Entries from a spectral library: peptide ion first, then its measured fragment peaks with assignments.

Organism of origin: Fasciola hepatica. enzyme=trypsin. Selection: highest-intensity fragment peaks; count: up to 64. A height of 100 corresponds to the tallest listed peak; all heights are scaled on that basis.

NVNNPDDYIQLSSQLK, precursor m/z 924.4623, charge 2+
```text
184.077 : 9
186.121 : 22 "a2"
214.117 : 13 "b2"
310.155 : 9 "b3-H2O"
328.165 : 18 "b3"
442.203 : 44 "b4"
456.191 : 9
475.286 : 9 "y4"
491.197 : 9
562.306 : 18
562.349 : 13
563.331 : 15
669.231 : 9
675.384 : 22
702.228 : 10
752.276 : 18 "b7-NH3"
786.450 : 13 "y7-NH3"
803.450 : 31 "y7"
804.479 : 10
817.883 : 13
819.355 : 10
907.467 : 13
915.930 : 19 "prec-NH3++"
916.529 : 31 "y8"
917.551 : 15
961.408 : 9
1079.583 : 13
1157.492 : 9
1194.652 : 9 "y10"
1195.641 : 18
1269.592 : 27 "b11-NH3"
1286.604 : 9 "b11"
1309.638 : 9 "y11"
1406.661 : 27
1406.702 : 100 "y12"
1407.754 : 20
1503.747 : 13 "y13-NH3"
1520.752 : 33 "y13"
1634.810 : 18 "y14"
1635.839 : 9
1744.878 : 9
```
ID confidence: 0.99

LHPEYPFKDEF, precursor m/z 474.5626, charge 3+
```text
120.084 : 11 "immonium F"
129.105 : 8
136.078 : 26 "immonium Y"
166.087 : 9 "y1"
187.146 : 11
215.141 : 11
227.113 : 8
234.124 : 8
251.154 : 38 "b2"
280.656 : 8
286.209 : 8
390.159 : 35
477.250 : 42 "b4"
527.237 : 11
538.249 : 20 "y4"
567.285 : 11
586.779 : 15
599.291 : 11
612.315 : 15 "a5"
617.289 : 11
618.309 : 12
635.345 : 19
640.287 : 50
640.313 : 69 "b5"
685.326 : 42 "y5"
733.387 : 34
764.356 : 19
764.364 : 20 "y6-H2O"
782.355 : 31
782.378 : 100 "y6"
782.383 : 54
859.379 : 8
901.450 : 8
947.520 : 43
971.437 : 8
979.446 : 8
989.441 : 8
1006.451 : 20
1007.472 : 16
1228.576 : 15
1256.587 : 50 "b10"
```
ID confidence: 0.99

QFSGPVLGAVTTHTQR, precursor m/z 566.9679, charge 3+
```text
127.091 : 7
169.135 : 12
172.107 : 8
175.122 : 11 "y1"
229.118 : 7
231.110 : 8
236.135 : 7
248.138 : 19 "a2"
259.114 : 11
276.141 : 15
286.157 : 8
313.176 : 11
328.118 : 16
385.146 : 15
402.176 : 18 "b4-H2O"
403.161 : 11 "b4-NH3"
404.232 : 16 "y3"
427.247 : 27
485.761 : 36 "y9++"
486.251 : 21
542.291 : 33 "y10++"
558.280 : 18
560.964 : 100 "prec-H2O+++"
598.317 : 16
599.290 : 37 "b6-NH3"
616.286 : 15
642.337 : 26 "y5"
668.853 : 19
706.886 : 29
713.371 : 15
743.360 : 25
743.392 : 36 "y6"
744.350 : 11
768.418 : 11 "b8-H2O"
791.360 : 11
827.454 : 15
839.430 : 33 "b9-H2O"
842.450 : 18 "y7"
913.486 : 22 "y8"
938.502 : 7 "b10-H2O"
954.450 : 20
970.500 : 62 "y9"
971.522 : 15
1083.594 : 23 "y10"
1084.542 : 7
1121.662 : 7
1182.642 : 15 "y11"
1182.687 : 11
1279.712 : 42 "y12"
1413.750 : 44
1423.766 : 80 "y14"
```
ID confidence: 0.99